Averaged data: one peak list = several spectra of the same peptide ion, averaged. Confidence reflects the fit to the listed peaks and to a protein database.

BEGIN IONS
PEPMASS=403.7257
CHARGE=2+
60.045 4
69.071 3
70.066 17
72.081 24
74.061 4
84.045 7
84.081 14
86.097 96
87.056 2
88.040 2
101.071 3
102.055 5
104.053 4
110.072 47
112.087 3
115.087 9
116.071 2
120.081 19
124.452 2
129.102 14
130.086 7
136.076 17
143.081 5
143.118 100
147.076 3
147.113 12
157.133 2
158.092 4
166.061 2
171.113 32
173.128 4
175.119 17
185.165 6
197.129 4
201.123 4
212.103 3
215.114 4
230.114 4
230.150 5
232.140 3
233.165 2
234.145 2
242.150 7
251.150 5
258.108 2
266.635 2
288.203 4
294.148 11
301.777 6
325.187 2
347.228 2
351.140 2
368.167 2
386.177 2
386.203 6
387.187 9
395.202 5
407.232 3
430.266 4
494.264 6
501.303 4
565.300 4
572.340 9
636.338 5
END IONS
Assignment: GLAASLM[+15.9949]K (confidence 0.99)
Modifications: oxidation on M7 | Backbone bonds with an ion: 6 of 7 | Order not shown by the fragments: G1-L2
Assigned peaks: 143.118 = a2, 86.097 = imm. L/I, 171.113 = b2, 129.102 = y1-H2O, 84.081 = imm. K-NH3, 147.113 = y1, 294.148 = y2, 572.340 = y6-CH4SO, 115.087 = internal AA-CO, 242.150 = b3, 130.086 = y1-NH3, 494.264 = y4, 230.150 = y2-CH4SO, 636.338 = y6, 143.081 = internal AA, 430.266 = y4-CH4SO, 501.303 = y5-CH4SO, 104.053 = imm. M, 60.045 = imm. S, 201.123 = internal SL, 565.300 = y5, 173.128 = internal SL-CO, 230.114 = internal AAS, 407.232 = y3, 212.103 = internal AAS-H2O

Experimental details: The sample under study is from Escherichia coli. Ions fragmented via HCD.